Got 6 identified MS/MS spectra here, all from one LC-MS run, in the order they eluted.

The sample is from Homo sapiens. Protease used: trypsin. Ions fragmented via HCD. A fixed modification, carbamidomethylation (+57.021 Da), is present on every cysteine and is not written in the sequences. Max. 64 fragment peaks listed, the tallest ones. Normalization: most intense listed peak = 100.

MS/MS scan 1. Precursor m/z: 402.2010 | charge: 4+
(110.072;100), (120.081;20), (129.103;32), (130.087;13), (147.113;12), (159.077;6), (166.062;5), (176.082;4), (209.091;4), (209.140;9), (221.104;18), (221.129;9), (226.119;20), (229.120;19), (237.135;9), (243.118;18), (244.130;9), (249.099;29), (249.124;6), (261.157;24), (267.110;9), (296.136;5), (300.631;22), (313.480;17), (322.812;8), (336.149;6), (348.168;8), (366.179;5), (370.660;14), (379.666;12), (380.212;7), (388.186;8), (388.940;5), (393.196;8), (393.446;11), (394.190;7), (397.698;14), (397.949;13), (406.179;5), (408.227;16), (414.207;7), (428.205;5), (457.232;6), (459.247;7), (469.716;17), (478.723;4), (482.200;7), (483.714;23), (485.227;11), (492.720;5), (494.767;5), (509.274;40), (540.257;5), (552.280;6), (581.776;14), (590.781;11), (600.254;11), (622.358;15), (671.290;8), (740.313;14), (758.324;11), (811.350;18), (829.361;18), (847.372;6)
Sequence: EHVHN(deam)ASAHLTFNK (near certain, 99%)
Bond coverage: 11 of 13 | From protein: Carbohydrate sulfotransferase 12 (CHST12, Q9NRB3) | Taxon: Homo sapiens | Precursor neutral mass: 1604.775 Da
Peaks accounted for:
imm. H: 110.072
imm. F: 120.081
y1-H2O: 129.103
y1-NH3: 130.087
y1: 147.113
internal AS: 159.077
internal HV-CO: 209.140
internal TF-CO: 221.129
internal HV: 237.135
b4-H2O++: 243.118
y2-NH3: 244.130
b2-H2O: 249.099
internal TF: 249.124
y2: 261.157
b2: 267.110
internal SAH: 296.136
b5-H2O++: 300.631
b6-H2O++: 336.149
b3-H2O: 348.168
b3: 366.179
b7-H2O++: 379.666
y6++: 380.212
parent-H2O++++: 397.698
parent-NH3++++: 397.949
y3: 408.227
y11+++: 414.207
y8++: 459.247
b9-H2O++: 483.714
b4-H2O: 485.227
b9++: 492.720
y9++: 494.767
y4: 509.274
b10-H2O++: 540.257
y10++: 552.280
b11-H2O++: 590.781
b5-H2O: 600.254
y5: 622.358
b6-H2O: 671.290
b7-H2O: 758.324
b8-H2O: 829.361
b8: 847.372

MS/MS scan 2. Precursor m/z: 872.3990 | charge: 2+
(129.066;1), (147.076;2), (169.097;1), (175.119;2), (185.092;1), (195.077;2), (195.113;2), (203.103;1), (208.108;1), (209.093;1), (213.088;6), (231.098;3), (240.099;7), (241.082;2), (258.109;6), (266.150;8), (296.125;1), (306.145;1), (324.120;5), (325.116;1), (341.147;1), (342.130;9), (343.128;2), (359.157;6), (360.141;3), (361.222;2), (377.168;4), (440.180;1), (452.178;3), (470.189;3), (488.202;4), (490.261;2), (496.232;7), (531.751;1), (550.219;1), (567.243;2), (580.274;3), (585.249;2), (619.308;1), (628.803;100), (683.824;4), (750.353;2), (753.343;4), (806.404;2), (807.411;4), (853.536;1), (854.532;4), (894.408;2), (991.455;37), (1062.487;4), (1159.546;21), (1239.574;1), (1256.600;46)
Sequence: ETEQPPAPGSMEESVR (near certain, 99%)
Bond coverage: 12 of 15 | From protein: Carbohydrate sulfotransferase 12 (CHST12, Q9NRB3) | Taxon: Homo sapiens | Precursor neutral mass: 1742.783 Da
Peaks accounted for:
internal PA: 169.097
y1: 175.119
internal PP: 195.113
a2: 203.103
b2-H2O: 213.088
b2: 231.098
internal EQ-H2O: 240.099
internal EQ: 258.109
internal PPA: 266.150
internal TEQ-H2O: 341.147
b3-H2O: 342.130
internal TEQ: 359.157
b3: 360.141
y3: 361.222
b4-H2O: 470.189
b4: 488.202
y4: 490.261
y9++: 496.232
y10++: 531.751
b5-H2O: 567.243
y11++: 580.274
b5: 585.249
y5: 619.308
y12++: 628.803
y13-H2O++: 683.824
y6: 750.353
b7: 753.343
y8: 894.408
y9: 991.455
y10: 1062.487
y11: 1159.546
y12-NH3: 1239.574
y12: 1256.600

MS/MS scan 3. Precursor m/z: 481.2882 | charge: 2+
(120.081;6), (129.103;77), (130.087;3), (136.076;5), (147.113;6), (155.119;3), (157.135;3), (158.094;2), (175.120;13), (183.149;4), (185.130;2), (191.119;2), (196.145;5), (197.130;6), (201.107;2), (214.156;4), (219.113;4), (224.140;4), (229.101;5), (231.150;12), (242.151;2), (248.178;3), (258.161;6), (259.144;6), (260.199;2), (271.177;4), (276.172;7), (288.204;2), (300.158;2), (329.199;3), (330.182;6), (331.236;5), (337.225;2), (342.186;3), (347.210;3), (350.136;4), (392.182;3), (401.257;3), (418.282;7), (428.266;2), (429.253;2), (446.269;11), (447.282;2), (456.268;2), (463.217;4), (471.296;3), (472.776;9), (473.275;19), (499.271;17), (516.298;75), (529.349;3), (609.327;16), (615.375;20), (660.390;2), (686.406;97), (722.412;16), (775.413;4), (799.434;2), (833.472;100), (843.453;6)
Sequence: KFAVPMLR (near certain, 99%)
Bond coverage: 6 of 7 | From protein: Carbohydrate sulfotransferase 12 (CHST12, Q9NRB3) | Taxon: Homo sapiens | Precursor neutral mass: 960.562 Da
Peaks accounted for:
imm. F: 120.081
y1-NH3: 158.094
y1: 175.120
internal FA-CO: 191.119
internal VP: 197.130
internal PM-CO: 201.107
internal FA: 219.113
internal PM: 229.101
a2: 248.178
b2-H2O: 258.161
b2-NH3: 259.144
y2-NH3: 271.177
b2: 276.172
y2: 288.204
b3-H2O: 329.199
b3-NH3: 330.182
internal PML: 342.186
b3: 347.210
b4-H2O: 428.266
b4-NH3: 429.253
parent-NH3++: 472.776
y4-NH3: 499.271
y4: 516.298
y6: 686.406
y7: 833.472

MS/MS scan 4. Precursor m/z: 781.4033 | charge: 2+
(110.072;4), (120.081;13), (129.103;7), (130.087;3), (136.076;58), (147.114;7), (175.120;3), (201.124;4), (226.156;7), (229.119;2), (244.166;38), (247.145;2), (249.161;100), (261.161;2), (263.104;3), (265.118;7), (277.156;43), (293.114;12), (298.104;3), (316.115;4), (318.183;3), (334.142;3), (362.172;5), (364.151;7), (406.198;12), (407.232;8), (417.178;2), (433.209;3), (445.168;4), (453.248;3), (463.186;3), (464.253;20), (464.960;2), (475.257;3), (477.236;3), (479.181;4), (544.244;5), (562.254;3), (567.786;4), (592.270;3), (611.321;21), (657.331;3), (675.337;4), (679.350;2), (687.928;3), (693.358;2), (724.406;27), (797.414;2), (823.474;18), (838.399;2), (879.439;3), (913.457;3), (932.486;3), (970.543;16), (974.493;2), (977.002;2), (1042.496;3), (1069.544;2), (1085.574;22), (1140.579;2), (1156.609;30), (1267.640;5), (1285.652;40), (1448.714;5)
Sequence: LYEADFVLFGYPK (near certain, 99%)
Bond coverage: 12 of 12 | From protein: Carbohydrate sulfotransferase 12 (CHST12, Q9NRB3) | Taxon: Homo sapiens | Precursor neutral mass: 1560.792 Da
Peaks accounted for:
imm. F: 120.081
y1-H2O: 129.103
y1-NH3: 130.087
imm. Y: 136.076
y1: 147.114
y2-H2O: 226.156
y2: 244.166
internal FV: 247.145
a2: 249.161
internal LF: 261.161
internal DF: 263.104
internal YE-CO: 265.118
b2: 277.156
internal YE: 293.114
internal EAD-H2O: 298.104
internal EAD: 316.115
internal LFG: 318.183
internal ADF: 334.142
internal DFV: 362.172
internal YEA: 364.151
b3: 406.198
y3: 407.232
internal ADFV: 433.209
internal EADF: 463.186
y4: 464.253
internal DFVL: 475.257
b4: 477.236
internal YEAD: 479.181
b5: 592.270
y5: 611.321
y6: 724.406
y7: 823.474
b7: 838.399
y8: 970.543
y9: 1085.574
y10: 1156.609
y11-H2O: 1267.640
y11: 1285.652
y12: 1448.714

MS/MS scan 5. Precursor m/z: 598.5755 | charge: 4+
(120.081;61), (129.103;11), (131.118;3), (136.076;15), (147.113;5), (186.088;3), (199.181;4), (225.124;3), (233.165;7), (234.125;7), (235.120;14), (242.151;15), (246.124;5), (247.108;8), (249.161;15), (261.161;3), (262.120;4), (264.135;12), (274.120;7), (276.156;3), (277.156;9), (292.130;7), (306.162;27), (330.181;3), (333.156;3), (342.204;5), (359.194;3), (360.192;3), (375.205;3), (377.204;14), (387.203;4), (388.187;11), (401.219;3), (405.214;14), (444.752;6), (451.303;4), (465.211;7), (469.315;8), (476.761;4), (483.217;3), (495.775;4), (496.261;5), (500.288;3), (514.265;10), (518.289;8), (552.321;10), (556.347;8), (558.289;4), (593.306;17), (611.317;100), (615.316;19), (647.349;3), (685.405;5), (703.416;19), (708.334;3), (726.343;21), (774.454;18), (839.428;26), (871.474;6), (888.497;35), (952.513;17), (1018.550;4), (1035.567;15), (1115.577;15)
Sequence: AGLKVSFANFIQYLLDPHTEK (near certain, 99%)
Bond coverage: 16 of 20 | From protein: Carbohydrate sulfotransferase 12 (CHST12, Q9NRB3) | Taxon: Homo sapiens | Precursor neutral mass: 2390.273 Da
Peaks accounted for:
imm. F: 120.081
y1-H2O: 129.103
imm. Y: 136.076
y1: 147.113
internal AN: 186.088
internal FI-CO: 233.165
internal NF-CO: 234.125
internal PH: 235.120
b3: 242.151
internal YL-CO: 249.161
internal FI: 261.161
internal NF: 262.120
internal QY-CO: 264.135
y2: 276.156
internal YL: 277.156
internal QY: 292.130
y5++: 306.162
internal FAN: 333.156
internal LLD: 342.204
y3-H2O: 359.194
internal NFI: 375.205
y3: 377.204
internal IQY: 405.214
b9++: 444.752
b5-H2O: 451.303
internal PHTE: 465.211
b5: 469.315
y8++: 476.761
y4: 514.265
b10++: 518.289
b6: 556.347
y9++: 558.289
y5-H2O: 593.306
y5: 611.317
b7-H2O: 685.405
b7: 703.416
y6-H2O: 708.334
y6: 726.343
b8: 774.454
y7: 839.428
b9-NH3: 871.474
b9: 888.497
y8: 952.513
b10: 1035.567
y9: 1115.577

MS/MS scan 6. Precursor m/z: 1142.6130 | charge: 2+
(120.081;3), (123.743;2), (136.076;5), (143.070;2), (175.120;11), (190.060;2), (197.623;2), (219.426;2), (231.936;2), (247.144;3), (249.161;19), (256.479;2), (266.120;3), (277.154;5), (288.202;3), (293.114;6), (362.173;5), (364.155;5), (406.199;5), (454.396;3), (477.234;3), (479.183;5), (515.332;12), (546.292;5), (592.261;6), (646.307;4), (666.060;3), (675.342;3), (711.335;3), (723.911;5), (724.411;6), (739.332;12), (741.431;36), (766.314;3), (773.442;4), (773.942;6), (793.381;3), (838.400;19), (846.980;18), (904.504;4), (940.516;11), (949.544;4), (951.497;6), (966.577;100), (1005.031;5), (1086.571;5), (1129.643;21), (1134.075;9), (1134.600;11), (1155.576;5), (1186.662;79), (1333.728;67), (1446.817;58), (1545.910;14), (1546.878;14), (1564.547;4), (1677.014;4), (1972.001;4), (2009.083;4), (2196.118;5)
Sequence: LYEADFVLFGYPKPENLLR (near certain, 99%)
Bond coverage: 14 of 18 | From protein: Carbohydrate sulfotransferase 12 (CHST12, Q9NRB3) | Taxon: Homo sapiens | Precursor neutral mass: 2283.211 Da
Peaks accounted for:
imm. F: 120.081
imm. Y: 136.076
y1: 175.120
internal FV: 247.144
a2: 249.161
b2: 277.154
y2: 288.202
internal YE: 293.114
internal DFV: 362.173
internal YEA: 364.155
b3: 406.199
b4: 477.234
y4: 515.332
b5: 592.261
a6: 711.335
y12++: 723.911
y6-NH3: 724.411
b6: 739.332
y6: 741.431
y13++: 773.442
y13++ M+1: 773.942
b7: 838.400
y14++: 846.980
y15++: 904.504
y8-NH3: 949.544
b8: 951.497
y8: 966.577
y9: 1129.643
b10: 1155.576
y10: 1186.662
y11: 1333.728
y12: 1446.817